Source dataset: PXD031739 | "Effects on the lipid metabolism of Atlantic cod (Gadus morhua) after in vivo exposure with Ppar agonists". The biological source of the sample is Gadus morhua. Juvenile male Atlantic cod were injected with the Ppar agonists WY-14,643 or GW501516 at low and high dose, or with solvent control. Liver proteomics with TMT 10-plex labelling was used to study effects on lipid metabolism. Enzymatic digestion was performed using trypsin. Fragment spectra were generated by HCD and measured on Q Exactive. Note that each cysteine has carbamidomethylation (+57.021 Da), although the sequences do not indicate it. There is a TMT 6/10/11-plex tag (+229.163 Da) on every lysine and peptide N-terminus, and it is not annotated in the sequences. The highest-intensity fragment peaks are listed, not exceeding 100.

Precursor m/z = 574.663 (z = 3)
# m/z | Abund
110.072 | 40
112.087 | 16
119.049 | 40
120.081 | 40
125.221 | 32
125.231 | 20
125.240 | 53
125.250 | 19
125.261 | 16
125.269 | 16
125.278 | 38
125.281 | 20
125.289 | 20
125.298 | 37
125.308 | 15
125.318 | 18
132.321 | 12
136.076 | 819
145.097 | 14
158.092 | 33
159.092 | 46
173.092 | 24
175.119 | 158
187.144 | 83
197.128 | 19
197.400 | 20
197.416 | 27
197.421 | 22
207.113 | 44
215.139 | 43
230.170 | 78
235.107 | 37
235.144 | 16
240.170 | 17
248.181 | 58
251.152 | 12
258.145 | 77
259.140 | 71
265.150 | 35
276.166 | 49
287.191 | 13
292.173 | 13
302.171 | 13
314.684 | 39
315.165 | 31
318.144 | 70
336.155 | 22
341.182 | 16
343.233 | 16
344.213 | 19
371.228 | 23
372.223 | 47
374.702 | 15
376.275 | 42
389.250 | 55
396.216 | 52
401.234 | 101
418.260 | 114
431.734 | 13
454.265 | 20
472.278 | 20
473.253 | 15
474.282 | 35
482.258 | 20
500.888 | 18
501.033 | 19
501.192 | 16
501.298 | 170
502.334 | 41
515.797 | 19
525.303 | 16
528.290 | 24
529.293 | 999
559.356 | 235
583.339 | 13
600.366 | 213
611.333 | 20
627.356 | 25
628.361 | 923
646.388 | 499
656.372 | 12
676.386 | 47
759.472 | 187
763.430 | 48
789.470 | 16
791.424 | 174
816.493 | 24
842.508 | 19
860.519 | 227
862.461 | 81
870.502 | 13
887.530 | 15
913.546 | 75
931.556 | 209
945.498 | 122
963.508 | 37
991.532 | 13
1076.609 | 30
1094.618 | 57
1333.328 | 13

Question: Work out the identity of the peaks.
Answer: 175.119 is y(1) +R, 276.166 is y(2) +T, 389.250 is y(3) +L, 502.334 is y(4) +L, 559.356 is y(5) +G, 646.388 is y(6) +S, 759.472 is y(7) +L, 860.519 is y(8) +T, 931.556 is y(9) +A, 1094.618 is y(10) +Y, 287.191 is b(1) +G, 344.213 is b(2) +G, 401.234 is b(3) +G, 529.293 is b(4) +Q, 628.361 is b(5) +V, 791.424 is b(6) +Y, 862.461 is b(7) +A, 963.508 is b(8) +T, 158.092 is y(1)-NH3, 259.140 is y(2)-NH3, 372.223 is y(3)-NH3, 842.508 is y(8)-H2O, 913.546 is y(9)-H2O, 611.333 is b(5)-NH3, 945.498 is b(8)-H2O, 501.298 is a(4), 600.366 is a(5), 763.430 is a(6), 145.097 is internal-AT-CO, 173.092 is internal-AT, 187.144 is internal-TL-CO, 197.128 is internal-TL-H2O, 207.113 is internal-YA-CO, 215.139 is internal-TL, 235.107 is internal-YA, 258.145 is internal-LSG, 302.171 is internal-TLS, 318.144 is internal-YAT-H2O, 336.155 is internal-YAT, 371.228 is internal-LSGL, 112.087 is Imm-R-NH3, 136.076 is Imm-Y, 230.170 is cleaved tag

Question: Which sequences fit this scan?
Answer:
1. GGGQVYATLSGLLTR, secure

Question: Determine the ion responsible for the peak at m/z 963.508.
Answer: The ion b(8) accounts for m/z 963.508: the first 8 residues (GGGQVYAT), charge 1+.

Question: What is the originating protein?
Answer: Proteasome subunit beta (psmb9a, A0A8C5F596), residues 124 to 138.

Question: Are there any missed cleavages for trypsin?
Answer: Missed sites: 0.

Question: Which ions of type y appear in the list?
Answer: y1, y2, y3, y4, y5, y6, y7, y8, y9 and y10.